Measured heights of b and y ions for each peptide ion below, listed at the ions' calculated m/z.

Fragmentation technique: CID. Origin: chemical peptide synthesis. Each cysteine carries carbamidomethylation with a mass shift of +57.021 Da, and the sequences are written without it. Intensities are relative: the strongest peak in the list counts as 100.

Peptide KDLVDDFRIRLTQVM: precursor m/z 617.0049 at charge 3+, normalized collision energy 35
244.129/1% b2
377.185/15% y3
456.282/2% b4
495.256/2% b8^2
508.805/1% y8^2
551.798/2% b9^2
571.309/5% b5
582.340/100% y9^2
639.853/9% y10^2
686.336/37% b6
697.366/6% y11^2
746.901/7% y12^2
747.418/7% y6
800.944/4% b13^2
803.443/31% y13^2
833.404/2% b7
850.478/10% b14^2
860.956/95% y14^2

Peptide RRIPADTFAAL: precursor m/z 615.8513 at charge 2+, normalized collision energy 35
274.176/2% y3
297.695/2% b5^2
313.210/2% b2
355.209/100% b6^2
405.733/3% b7^2
426.294/3% b3
479.267/8% b8^2
514.785/25% b9^2
522.292/7% y5
523.346/2% b4
550.304/29% b10^2
594.383/10% b5
709.410/22% b6
805.409/4% y8
918.493/2% y9

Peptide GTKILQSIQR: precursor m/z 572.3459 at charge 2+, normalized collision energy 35
175.119/2% y1
287.171/6% b3
303.178/7% y2
321.203/1% b6^2
364.719/4% b7^2
372.722/3% y6^2
400.255/36% b4
416.262/6% y3
485.290/8% b9^2
493.311/43% y8^2
503.294/31% y4
513.340/16% b5
543.835/4% y9^2
631.352/46% y5
641.398/9% b6
728.430/3% b7
744.436/100% y6
841.514/4% b8
857.520/54% y7
969.573/5% b9
985.615/2% y8

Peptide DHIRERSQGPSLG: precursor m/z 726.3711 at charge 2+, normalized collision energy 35
600.328/2% y11^2
645.320/1% y7
651.321/4% b5
668.858/100% y12^2
688.855/3% b12^2
801.421/3% y8
930.464/2% y9

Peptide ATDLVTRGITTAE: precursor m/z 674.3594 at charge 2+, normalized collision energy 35
219.098/14% y2
288.119/2% b3
320.145/11% y3
374.203/1% y7^2
401.203/5% b4
421.193/49% y4
464.267/2% b9^2
500.271/17% b5
514.790/2% b10^2
530.803/1% y10^2
534.277/4% y5
565.314/8% b11^2
588.317/2% y11^2
591.298/9% y6
600.833/30% b12^2
601.319/23% b6
638.841/7% y12^2
747.400/6% y7
757.420/16% b7
814.442/2% b8
848.447/22% y8
927.526/100% b9
947.516/6% y9
1028.573/31% b10
1060.600/2% y10
1129.621/22% b11
1175.627/1% y11
1200.658/5% b12

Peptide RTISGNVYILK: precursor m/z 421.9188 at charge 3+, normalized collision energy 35
130.602/1% y2^2
147.113/24% y1
186.124/2% b3^2
187.144/3% y3^2
229.640/4% b4^2
258.156/6% b2
260.197/16% y2
268.676/17% y4^2
315.172/13% b6^2
318.210/12% y5^2
364.706/68% b7^2
371.240/18% b3
373.281/56% y3
375.231/13% y6^2
403.742/71% y7^2
446.238/11% b8^2
447.258/9% y8^2
458.272/15% b4
502.780/21% b9^2
503.800/9% y9^2
515.294/13% b5
536.344/100% y4
554.324/8% y10^2
559.322/20% b10^2
629.337/42% b6
635.413/16% y5
728.405/10% b7
749.456/4% y6
806.477/2% y7
891.468/1% b8

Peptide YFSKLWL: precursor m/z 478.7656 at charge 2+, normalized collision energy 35
311.139/35% b2
318.181/4% y2
397.234/2% y6^2
398.171/3% b3
413.218/7% b6^2
431.265/2% y3
526.266/1% b4
559.360/4% y4
639.350/3% b5
646.392/100% y5
793.461/7% y6
825.429/16% b6

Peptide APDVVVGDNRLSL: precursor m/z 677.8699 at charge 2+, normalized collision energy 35
219.134/4% y2
284.124/11% b3
332.218/2% y3
383.193/20% b4
437.243/5% y8^2
482.261/31% b5
486.777/1% y9^2
488.319/4% y4
512.265/11% b10^2
536.311/3% y10^2
568.807/22% b11^2
581.329/33% b6
593.825/2% y11^2
602.362/20% y5
612.323/20% b12^2
638.351/9% b7
642.351/17% y12^2
717.389/14% y6
753.378/9% b8
774.410/100% y7
873.479/95% y8
972.547/44% y9
1023.522/6% b10
1071.616/7% y10
1136.606/11% b11
1186.643/5% y11

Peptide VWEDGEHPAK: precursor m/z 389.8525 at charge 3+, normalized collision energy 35
147.113/4% y1
158.105/3% y3^2
226.634/3% y4^2
286.155/55% b2
291.156/1% y5^2
315.203/16% y3
319.666/19% y6^2
377.180/34% y7^2
415.198/4% b3
427.177/23% b7^2
441.701/95% y8^2
452.262/7% y4
475.704/3% b8^2
511.222/7% b9^2
530.225/4% b4
534.741/100% y9^2
581.304/1% y5
638.326/5% y6
753.353/7% y7

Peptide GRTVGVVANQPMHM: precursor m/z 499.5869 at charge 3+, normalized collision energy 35
150.058/1% y1
258.109/10% y4^2
285.672/4% b6^2
287.117/8% y2
315.178/2% b3
322.138/2% y5^2
335.206/19% b7^2
370.724/53% b8^2
379.160/15% y6^2
414.246/25% b4
418.158/4% y3
427.746/18% b9^2
464.212/22% y8^2
471.267/100% b5
491.775/22% b10^2
515.211/75% y4
540.301/3% b11^2
542.257/2% y10^2
570.336/35% b6
591.792/2% y11^2
605.822/6% b12^2
642.315/3% y12^2
643.269/12% y5
669.404/33% b7
674.351/14% b13^2
720.366/5% y13^2
740.441/21% b8
757.312/37% y6
828.349/13% y7
854.484/2% b9
927.418/2% y8
982.543/3% b10

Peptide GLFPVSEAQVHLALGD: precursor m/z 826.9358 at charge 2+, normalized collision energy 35
304.150/4% y3
318.181/2% b3
375.187/2% y4
488.271/2% y5
514.302/5% b5
570.288/1% y11^2
583.304/2% b11^2
601.334/6% b6
625.330/14% y6
668.349/100% y13^2
675.364/14% b13^2
724.399/8% y7
730.377/6% b7
731.906/28% b14^2
741.883/41% y14^2
760.417/11% b15^2
798.425/13% y15^2
801.414/6% b8
852.457/8% y8
923.495/11% y9
929.473/5% b9
1028.541/8% b10
1052.537/6% y10
1139.569/16% y11
1165.600/2% b11
1238.638/2% y12
1278.684/3% b12
1335.690/21% y13
1349.721/15% b13

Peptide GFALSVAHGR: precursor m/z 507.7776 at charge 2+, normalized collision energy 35
175.119/12% y1
205.097/18% b2
232.140/13% y2
270.156/3% y5^2
276.134/37% b3
313.672/17% y6^2
369.199/26% y3
370.214/28% y7^2
389.218/9% b4
392.211/2% b8^2
405.733/40% y8^2
420.722/3% b9^2
440.236/65% y4
476.250/11% b5
479.267/15% y9^2
539.305/39% y5
575.319/6% b6
626.337/100% y6
646.356/14% b7
739.421/24% y7
783.415/8% b8
810.458/12% y8
840.436/9% b9

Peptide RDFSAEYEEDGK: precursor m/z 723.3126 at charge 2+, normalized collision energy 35
204.134/5% y2
272.135/6% b2
319.161/15% y3
419.204/3% b3
448.204/16% y4
506.236/6% b4
564.236/1% b9^2
577.273/24% b5
587.749/1% y10^2
621.749/2% b10^2
645.262/2% y11^2
650.260/17% b11^2
706.315/62% b6
740.310/26% y6
869.379/36% b7
940.389/5% y8
998.421/54% b8
1027.422/5% y9
1127.464/44% b9
1174.490/12% y10
1242.491/100% b10
1289.517/4% y11
1299.512/23% b11